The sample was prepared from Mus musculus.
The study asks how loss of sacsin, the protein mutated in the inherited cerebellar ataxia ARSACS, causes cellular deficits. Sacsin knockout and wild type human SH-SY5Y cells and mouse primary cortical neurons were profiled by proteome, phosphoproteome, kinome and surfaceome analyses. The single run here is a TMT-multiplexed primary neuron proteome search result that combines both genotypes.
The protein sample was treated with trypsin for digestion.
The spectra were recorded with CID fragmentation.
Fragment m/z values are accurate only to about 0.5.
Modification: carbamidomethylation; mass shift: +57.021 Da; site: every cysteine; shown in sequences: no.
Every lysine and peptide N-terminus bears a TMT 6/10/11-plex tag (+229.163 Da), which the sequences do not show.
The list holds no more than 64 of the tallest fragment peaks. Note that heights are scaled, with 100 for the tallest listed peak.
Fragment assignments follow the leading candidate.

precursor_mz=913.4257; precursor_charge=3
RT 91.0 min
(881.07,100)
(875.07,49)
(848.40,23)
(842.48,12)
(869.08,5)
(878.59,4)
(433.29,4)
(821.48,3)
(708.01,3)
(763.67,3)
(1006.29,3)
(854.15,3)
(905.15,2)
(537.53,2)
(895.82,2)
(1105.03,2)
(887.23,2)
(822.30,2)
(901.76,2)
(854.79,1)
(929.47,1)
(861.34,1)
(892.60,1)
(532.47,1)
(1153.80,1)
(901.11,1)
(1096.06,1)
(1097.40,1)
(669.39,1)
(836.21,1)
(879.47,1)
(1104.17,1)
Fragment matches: 433.29 y2+ +GK | 708.01 y11++ | 881.07 precursor-H3PO4+++
Proposed sequence: HTFSGVAS[Phospho]VESSS[Phospho]GEAFHVGK 15% or HTFSGVAS[Phospho]VES[Phospho]SSGEAFHVGK 15% or HTFSGVAS[Phospho]VESS[Phospho]SGEAFHVGK 10% or HTFS[Phospho]GVASVESSS[Phospho]GEAFHVGK 5%